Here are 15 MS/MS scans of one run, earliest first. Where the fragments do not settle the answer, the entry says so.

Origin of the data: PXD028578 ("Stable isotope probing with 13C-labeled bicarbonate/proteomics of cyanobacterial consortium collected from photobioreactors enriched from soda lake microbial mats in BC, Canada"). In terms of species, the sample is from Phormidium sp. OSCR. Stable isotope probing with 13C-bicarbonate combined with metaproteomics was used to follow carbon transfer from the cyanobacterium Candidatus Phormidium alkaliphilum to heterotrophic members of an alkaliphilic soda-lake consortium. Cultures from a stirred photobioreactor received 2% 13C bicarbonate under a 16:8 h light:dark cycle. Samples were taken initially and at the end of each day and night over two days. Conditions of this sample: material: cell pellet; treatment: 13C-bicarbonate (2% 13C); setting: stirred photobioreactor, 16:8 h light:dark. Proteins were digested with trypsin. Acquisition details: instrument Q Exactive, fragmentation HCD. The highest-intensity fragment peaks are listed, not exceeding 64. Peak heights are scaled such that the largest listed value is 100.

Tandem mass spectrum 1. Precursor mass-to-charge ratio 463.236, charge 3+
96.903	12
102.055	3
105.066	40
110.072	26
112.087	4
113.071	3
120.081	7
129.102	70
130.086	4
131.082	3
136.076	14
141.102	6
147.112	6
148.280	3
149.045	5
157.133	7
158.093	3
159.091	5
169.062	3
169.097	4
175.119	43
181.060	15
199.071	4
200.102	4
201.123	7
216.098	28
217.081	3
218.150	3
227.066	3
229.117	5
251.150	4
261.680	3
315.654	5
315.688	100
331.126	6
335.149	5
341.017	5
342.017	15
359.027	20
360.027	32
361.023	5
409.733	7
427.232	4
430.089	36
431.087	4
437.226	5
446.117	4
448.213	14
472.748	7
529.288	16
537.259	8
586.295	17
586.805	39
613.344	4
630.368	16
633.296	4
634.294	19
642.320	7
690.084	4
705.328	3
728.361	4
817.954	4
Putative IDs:
- SQDLAQDPTTRR - firm
Formula: C55H94N20O22 | Share of listed intensity explained: 37%
Explained peaks: imm(R-NH3) at 112.087; y1-NH3 at 158.093; y1 at 175.119; b2-NH3 at 199.071; b2 at 216.098; y5^2 at 315.688; b3 at 331.126; y7^2 at 437.226; y8^2 at 472.748; y9^2 at 529.288; y10^2 at 586.805; y5-NH3 at 613.344; y5 at 630.368; y11-NH3^2 at 642.320; y6-NH3 at 728.361

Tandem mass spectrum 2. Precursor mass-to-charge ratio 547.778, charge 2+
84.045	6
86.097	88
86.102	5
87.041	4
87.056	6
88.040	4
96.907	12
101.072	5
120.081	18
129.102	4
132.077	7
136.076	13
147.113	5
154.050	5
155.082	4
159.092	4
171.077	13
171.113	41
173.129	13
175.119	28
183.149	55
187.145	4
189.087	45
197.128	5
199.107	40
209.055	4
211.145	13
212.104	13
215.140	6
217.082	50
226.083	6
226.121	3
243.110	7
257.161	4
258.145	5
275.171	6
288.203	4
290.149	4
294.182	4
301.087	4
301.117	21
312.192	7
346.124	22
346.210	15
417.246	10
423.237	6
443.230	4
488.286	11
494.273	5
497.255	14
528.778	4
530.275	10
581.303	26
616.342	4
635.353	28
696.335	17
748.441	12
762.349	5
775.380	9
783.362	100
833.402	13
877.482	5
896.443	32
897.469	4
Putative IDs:
- TPISDSAFTR - firm
Formula: C47H75N13O17 | Share of listed intensity explained: 52%
Explained peaks: imm(L/I) at 86.097; imm(D) at 88.040; imm(F) at 120.081; a2 at 171.113; y1 at 175.119; internal PI-CO at 183.149; b2 at 199.107; internal PI at 211.145; b3-H2O at 294.182; b3 at 312.192; y3 at 423.237; y4 at 494.273; y9^2 at 497.255; y5 at 581.303; y6 at 696.335; y7 at 783.362; y8 at 896.443

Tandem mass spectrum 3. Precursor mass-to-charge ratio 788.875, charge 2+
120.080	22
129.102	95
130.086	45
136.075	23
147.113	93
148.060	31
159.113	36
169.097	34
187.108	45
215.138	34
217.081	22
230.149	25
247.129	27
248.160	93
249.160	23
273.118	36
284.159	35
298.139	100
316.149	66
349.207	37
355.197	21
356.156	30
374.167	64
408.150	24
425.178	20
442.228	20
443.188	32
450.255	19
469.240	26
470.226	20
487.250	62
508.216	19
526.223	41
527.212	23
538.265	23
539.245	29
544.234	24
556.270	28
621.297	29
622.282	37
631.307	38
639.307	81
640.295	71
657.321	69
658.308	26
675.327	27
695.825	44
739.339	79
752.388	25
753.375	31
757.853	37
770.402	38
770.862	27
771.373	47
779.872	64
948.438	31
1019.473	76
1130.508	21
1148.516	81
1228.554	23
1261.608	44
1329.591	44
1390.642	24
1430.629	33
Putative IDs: no confident match

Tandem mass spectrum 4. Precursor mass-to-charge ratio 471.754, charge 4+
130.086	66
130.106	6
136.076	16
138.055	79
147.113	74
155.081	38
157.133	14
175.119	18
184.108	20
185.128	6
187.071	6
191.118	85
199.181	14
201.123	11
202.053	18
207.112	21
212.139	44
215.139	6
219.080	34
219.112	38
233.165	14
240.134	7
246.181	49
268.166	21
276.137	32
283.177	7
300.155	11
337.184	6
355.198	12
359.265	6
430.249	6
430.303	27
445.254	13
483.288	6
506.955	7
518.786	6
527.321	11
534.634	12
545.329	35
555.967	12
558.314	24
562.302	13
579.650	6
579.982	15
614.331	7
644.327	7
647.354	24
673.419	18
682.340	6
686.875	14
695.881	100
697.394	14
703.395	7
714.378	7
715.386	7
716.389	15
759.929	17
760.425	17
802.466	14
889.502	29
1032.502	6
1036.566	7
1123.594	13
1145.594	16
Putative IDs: no confident match

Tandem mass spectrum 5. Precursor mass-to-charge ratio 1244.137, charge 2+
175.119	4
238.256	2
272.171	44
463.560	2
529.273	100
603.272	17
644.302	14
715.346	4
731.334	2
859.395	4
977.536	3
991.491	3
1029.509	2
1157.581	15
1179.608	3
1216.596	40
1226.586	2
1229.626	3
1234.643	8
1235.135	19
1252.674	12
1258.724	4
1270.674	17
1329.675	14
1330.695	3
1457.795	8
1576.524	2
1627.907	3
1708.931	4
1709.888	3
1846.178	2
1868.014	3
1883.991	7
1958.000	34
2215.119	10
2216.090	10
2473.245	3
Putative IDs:
- KGQSSDQQGLKLPQIYAN[Deamidated]GAEPR with an M+1 precursor - good
Formula: C106H172N32O37 | Share of listed intensity explained: 89%
Explained peaks: y1 at 175.119; y2 at 272.171; y5 at 529.273; b6 at 603.272; y6 at 644.302; y7 at 715.346; b7 at 731.334; b8 at 859.395; y9 at 991.491; b10 at 1029.509; b11 at 1157.581; y22^2 at 1179.608; y11 at 1216.596; precursor-H2O^2 at 1234.643; precursor-NH3^2 at 1235.135; b12-H2O at 1252.674; b12 at 1270.674; y12 at 1329.675; y13 at 1457.795; y15 at 1627.907; y17 at 1883.991; b18 at 1958.000; b21 at 2215.119

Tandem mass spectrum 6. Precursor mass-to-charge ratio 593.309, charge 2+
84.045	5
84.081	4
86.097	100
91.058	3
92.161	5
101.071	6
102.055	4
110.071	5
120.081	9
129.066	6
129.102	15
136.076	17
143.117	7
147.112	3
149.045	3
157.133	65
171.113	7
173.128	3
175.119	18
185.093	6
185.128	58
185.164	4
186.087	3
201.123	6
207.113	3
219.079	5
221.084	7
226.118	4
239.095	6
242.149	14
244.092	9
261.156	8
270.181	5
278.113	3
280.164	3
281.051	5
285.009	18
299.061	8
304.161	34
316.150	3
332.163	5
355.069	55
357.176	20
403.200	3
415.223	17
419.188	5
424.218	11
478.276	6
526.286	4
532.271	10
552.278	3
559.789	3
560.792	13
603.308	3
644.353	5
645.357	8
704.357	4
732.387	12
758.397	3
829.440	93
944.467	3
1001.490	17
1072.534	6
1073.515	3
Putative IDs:
- LAGDPSILDER - firm
Formula: C50H84N14O19 | Share of listed intensity explained: 65%
Explained peaks: imm(E-H2O) at 84.045; imm(L/I) at 86.097; internal AG-CO at 101.071; imm(E) at 102.055; internal AG at 129.066; a2 at 157.133; internal SI-CO at 173.128; y1 at 175.119; internal PS at 185.093; b2 at 185.128; internal SI at 201.123; b3 at 242.149; internal AGD at 244.092; y2 at 304.161; b4 at 357.176; y7^2 at 415.223; y3 at 419.188; internal PSILD at 526.286; y4 at 532.271; y5 at 645.357; y6 at 732.387; y7 at 829.440; y8 at 944.467; y9 at 1001.490; y10 at 1072.534

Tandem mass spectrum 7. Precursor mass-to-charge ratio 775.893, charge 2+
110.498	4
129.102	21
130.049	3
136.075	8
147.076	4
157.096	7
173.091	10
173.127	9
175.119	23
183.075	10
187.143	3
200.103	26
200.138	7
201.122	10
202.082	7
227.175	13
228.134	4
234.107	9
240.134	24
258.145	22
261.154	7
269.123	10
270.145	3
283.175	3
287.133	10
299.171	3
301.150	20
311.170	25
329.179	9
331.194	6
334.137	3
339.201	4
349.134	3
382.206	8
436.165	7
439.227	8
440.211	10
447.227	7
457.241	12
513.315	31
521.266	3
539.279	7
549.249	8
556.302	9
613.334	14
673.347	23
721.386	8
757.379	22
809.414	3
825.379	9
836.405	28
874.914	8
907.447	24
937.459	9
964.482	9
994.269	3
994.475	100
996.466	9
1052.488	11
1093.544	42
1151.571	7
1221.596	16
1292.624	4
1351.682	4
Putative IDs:
- GVTAQVSAYC[Carbamidomethyl]PLQR with an M+1 precursor - firm
Formula: C66H108N20O21S | Share of listed intensity explained: 69%
Explained peaks: a2 at 129.102; imm(Y) at 136.075; b2 at 157.096; internal TA at 173.091; internal VT-CO at 173.127; y1 at 175.119; internal AQ at 200.103; internal QV-CO at 200.138; internal VT at 201.122; internal QV at 228.134; b3-H2O at 240.134; b3 at 258.145; internal AQV at 299.171; internal TAQ at 301.150; b4-H2O at 311.170; b4 at 329.179; internal PLQ at 339.201; b5-H2O at 439.227; b5-NH3 at 440.211; b5 at 457.241; y4 at 513.315; b6-NH3 at 539.279; b6 at 556.302; y5 at 673.347; y6 at 836.405; y7 at 907.447; y8 at 994.475; y9 at 1093.544; y10 at 1221.596; y11 at 1292.624

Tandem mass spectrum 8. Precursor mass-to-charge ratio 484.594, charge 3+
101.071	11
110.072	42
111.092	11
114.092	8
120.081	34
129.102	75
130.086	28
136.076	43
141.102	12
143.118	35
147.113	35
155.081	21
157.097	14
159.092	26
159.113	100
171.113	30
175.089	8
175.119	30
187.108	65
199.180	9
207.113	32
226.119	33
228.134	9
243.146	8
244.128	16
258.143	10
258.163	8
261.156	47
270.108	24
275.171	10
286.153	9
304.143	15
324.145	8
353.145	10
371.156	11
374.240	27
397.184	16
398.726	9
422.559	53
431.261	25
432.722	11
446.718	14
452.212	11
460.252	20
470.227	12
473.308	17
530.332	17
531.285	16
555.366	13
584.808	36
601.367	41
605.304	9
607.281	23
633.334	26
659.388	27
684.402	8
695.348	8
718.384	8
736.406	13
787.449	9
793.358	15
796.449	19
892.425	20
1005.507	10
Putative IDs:
- VSPGDTVHWVINK - firm
Formula: C66H102N18O19 | Share of listed intensity explained: 51%
Explained peaks: imm(H) at 110.072; y1-H2O at 129.102; y1-NH3 at 130.086; y1 at 147.113; imm(W) at 159.092; a2 at 159.113; b2 at 187.108; y2-H2O at 243.146; y2-NH3 at 244.128; y2 at 261.156; internal PGD at 270.108; internal PGDT at 371.156; y3 at 374.240; y6^2 at 398.726; y11^3 at 422.559; internal PGDTV at 470.227; y4 at 473.308; y10^2 at 584.808; internal PGDTVH at 607.281; y11^2 at 633.334; y5 at 659.388; y6 at 796.449

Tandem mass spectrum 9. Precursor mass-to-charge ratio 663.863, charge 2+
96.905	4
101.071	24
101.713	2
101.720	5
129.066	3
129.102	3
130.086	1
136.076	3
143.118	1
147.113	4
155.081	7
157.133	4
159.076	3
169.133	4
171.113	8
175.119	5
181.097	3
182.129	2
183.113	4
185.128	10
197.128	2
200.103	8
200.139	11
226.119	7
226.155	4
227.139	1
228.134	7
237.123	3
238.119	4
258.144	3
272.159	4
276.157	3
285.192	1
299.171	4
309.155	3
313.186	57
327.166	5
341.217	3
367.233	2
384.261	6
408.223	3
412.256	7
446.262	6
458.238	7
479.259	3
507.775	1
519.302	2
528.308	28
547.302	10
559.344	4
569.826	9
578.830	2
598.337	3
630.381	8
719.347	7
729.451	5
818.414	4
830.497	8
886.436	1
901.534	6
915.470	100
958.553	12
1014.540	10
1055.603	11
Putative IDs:
- IAQVPVGD[Methyl]AMVGR - fair
- IAQVPVGDAMVGR[Methyl] - speculative
Explained peaks, taking the likeliest candidate: imm(Q) at 101.071; a2 at 157.133; internal VP-CO at 169.133; y1 at 175.119; b2 at 185.128; internal VP at 197.128; internal AQ at 200.103; internal QV-CO at 200.139; internal QV at 228.134; a3 at 285.192; internal AQV at 299.171; b3 at 313.186; a4 at 384.261; b4 at 412.256; y9^2 at 458.238; y10^2 at 507.775; y7 at 719.347; y8 at 818.414; y9 at 915.470; y10 at 1014.540

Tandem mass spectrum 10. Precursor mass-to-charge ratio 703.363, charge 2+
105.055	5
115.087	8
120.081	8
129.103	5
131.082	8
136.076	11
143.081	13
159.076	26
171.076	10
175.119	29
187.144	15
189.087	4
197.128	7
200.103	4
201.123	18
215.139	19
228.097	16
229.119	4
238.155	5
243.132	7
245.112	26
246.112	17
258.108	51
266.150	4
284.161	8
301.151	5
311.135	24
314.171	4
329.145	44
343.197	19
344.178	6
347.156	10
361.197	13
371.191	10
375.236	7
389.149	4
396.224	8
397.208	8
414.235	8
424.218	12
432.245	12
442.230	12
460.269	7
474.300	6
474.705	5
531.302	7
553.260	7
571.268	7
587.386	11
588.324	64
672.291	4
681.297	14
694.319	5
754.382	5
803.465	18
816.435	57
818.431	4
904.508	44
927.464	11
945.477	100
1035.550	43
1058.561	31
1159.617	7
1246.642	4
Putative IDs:
- TGSTIELDGAVWR with an M+1 precursor - firm
Formula: C61H97N17O21 | Share of listed intensity explained: 54%
Explained peaks: a2 at 131.082; b2 at 159.076; internal ST-H2O at 171.076; y1 at 175.119; internal TI-CO at 187.144; internal ST at 189.087; internal TI-H2O at 197.128; internal LD-CO at 201.123; internal TI at 215.139; b3-H2O at 228.097; internal LD at 229.119; internal IE at 243.132; b4-H2O at 329.145; b4 at 347.156; y2 at 361.197; b5-H2O at 442.230; y3 at 460.269; y4 at 531.302; b6-H2O at 571.268; y5 at 588.324; y7 at 816.435; y8-H2O at 927.464; y8 at 945.477; y9 at 1058.561; y10 at 1159.617; y11 at 1246.642

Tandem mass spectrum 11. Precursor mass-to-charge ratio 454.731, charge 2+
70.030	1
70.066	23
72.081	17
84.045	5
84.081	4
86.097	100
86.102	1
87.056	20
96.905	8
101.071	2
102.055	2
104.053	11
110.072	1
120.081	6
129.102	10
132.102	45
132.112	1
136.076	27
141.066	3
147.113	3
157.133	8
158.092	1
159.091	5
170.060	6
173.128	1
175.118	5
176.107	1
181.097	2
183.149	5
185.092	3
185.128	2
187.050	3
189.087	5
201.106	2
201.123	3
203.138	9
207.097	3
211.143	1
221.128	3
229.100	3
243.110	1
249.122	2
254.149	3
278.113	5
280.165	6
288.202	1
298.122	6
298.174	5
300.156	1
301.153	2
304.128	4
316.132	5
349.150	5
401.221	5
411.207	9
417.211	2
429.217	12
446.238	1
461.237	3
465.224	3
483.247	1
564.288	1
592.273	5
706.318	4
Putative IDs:
- MPSIYNAL - firm
Formula: C41H65N9O12S | Share of listed intensity explained: 71%
Explained peaks: imm(P) at 70.066; imm(L/I) at 86.097; imm(N) at 87.056; imm(M) at 104.053; y1 at 132.102; imm(Y) at 136.076; internal SI-CO at 173.128; internal PS at 185.092; y2-H2O at 185.128; a2 at 201.106; internal SI at 201.123; y2 at 203.138; b2 at 229.100; internal YN at 278.113; internal PSI-H2O at 280.165; b3-H2O at 298.122; internal PSI at 298.174; y3-NH3 at 300.156; b3 at 316.132; internal YNA at 349.150; a4 at 401.221; b4-H2O at 411.207; b4 at 429.217; internal PSIY at 461.237; b5 at 592.273; b6 at 706.318

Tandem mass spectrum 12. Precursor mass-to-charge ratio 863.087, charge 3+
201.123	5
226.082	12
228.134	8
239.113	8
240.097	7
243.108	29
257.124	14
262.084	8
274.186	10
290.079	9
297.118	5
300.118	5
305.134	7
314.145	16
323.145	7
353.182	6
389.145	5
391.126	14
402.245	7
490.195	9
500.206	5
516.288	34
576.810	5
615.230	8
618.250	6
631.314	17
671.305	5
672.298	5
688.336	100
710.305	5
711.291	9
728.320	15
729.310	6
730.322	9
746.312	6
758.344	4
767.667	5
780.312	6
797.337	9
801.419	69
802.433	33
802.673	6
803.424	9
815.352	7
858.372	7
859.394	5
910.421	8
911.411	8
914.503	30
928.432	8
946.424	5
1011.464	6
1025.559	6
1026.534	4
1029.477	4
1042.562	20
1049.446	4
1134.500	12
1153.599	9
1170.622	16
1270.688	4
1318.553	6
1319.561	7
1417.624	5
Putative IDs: unknown

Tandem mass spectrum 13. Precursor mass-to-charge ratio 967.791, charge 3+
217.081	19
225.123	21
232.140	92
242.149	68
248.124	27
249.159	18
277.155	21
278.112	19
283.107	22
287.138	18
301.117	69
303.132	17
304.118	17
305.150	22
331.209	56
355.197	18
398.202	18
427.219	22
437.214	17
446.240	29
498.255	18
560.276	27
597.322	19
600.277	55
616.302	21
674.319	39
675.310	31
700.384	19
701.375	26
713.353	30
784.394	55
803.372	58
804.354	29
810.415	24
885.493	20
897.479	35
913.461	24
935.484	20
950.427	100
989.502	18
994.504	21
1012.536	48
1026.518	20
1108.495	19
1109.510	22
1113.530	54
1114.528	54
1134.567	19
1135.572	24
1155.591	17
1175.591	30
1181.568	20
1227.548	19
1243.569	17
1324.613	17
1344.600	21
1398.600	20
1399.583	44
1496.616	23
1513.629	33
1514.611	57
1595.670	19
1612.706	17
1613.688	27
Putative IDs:
- LQSSPLTDAVYLVDGN[Deamidated]NYFENNDVGR - good
- LQSSPLTDAVYLVDGNN[Deamidated]YFENNDVGR - speculative
Formula: C126H189N33O46 | Share of listed intensity explained: 51%
Explained peaks, taking the likeliest candidate: internal TD at 217.081; b2-NH3 at 225.123; y2 at 232.140; b2 at 242.149; internal YL-CO at 249.159; internal YL at 277.155; internal NY at 278.112; internal QSS at 303.132; y3 at 331.209; b4-H2O at 398.202; internal PLTD at 427.219; y4 at 446.240; internal PLTDA at 498.255; y5 at 560.276; internal PLTDAV at 597.322; y6 at 674.319; y7 at 803.372; b9 at 913.461; y8 at 950.427; b10-H2O at 994.504; b10 at 1012.536; b11 at 1175.591; y10 at 1227.548; y22^2 at 1243.569; y12 at 1399.583; y13-H2O at 1496.616; y13 at 1514.611; y14-H2O at 1595.670; y14 at 1613.688

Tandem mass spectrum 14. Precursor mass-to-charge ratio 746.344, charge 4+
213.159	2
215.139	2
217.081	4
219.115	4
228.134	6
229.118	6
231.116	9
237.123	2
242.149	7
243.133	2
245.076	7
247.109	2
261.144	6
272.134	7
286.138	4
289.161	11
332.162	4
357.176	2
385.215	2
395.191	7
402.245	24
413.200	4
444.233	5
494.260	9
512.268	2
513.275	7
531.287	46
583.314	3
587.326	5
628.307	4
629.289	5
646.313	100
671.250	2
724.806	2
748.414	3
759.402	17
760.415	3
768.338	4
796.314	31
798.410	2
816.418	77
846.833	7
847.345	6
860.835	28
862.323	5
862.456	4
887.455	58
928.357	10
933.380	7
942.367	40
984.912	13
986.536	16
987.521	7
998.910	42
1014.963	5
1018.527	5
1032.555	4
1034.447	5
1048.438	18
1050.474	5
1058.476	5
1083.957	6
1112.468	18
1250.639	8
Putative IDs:
- MVTYC[Carbamidomethyl]LVAGGTGPM[Oxidation]DEYLVAGIDEINR and a sodium ion in place of a proton (+21.982 Da), position not fixed by the fragments - tentative
Explained peaks: internal LV at 213.159; internal EI-CO at 215.139; internal DE-CO at 217.081; internal IN at 228.134; internal ID at 229.118; b2 at 231.116; internal AGI at 242.149; internal EI at 243.133; internal DE at 245.076; y2-NH3 at 272.134; internal GID at 286.138; y2 at 289.161; b3 at 332.162; internal EIN at 357.176; y3-NH3 at 385.215; y3 at 402.245; y8^2 at 444.233; y4-H2O at 513.275; y4 at 531.287; y5-H2O at 628.307; y5-NH3 at 629.289; y5 at 646.313; y6 at 759.402; b6 at 768.338; y7-H2O at 798.410; y7 at 816.418; y8 at 887.455; y20^2 at 1058.476

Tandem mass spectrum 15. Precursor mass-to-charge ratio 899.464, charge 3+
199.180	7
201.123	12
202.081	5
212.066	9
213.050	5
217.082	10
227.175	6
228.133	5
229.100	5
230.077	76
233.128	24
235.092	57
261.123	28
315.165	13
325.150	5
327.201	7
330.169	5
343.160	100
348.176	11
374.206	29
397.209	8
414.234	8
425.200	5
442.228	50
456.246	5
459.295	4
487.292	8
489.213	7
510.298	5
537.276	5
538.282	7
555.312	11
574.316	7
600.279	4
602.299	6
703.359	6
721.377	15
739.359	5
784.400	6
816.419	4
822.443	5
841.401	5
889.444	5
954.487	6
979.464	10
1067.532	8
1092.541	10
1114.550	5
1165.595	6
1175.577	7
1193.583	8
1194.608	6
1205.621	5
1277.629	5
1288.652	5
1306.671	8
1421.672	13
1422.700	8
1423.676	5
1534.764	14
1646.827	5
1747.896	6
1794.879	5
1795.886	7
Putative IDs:
- DNLVLGSGGGGIDGAHILTPMPYLISE - good
Formula: C119H190N30O39S | Share of listed intensity explained: 73%
Explained peaks: internal IL-CO at 199.180; internal IS at 201.123; a2 at 202.081; b2-H2O at 212.066; b2-NH3 at 213.050; y2-H2O at 217.082; internal IL at 227.175; internal NL at 228.133; internal PM at 229.100; b2 at 230.077; internal PY-CO at 233.128; y2 at 235.092; internal PY at 261.123; a3 at 315.165; b3-H2O at 325.150; internal NLV at 327.201; y3-H2O at 330.169; b3 at 343.160; y3 at 348.176; internal PYL at 374.206; a4 at 414.234; b4-NH3 at 425.200; b4 at 442.228; internal PYLI at 487.292; internal PMPY at 489.213; b5-NH3 at 538.282; b5 at 555.312; internal PMPYL at 602.299; y6-H2O at 703.359; y6 at 721.377; b8-NH3 at 739.359; b19 at 1747.896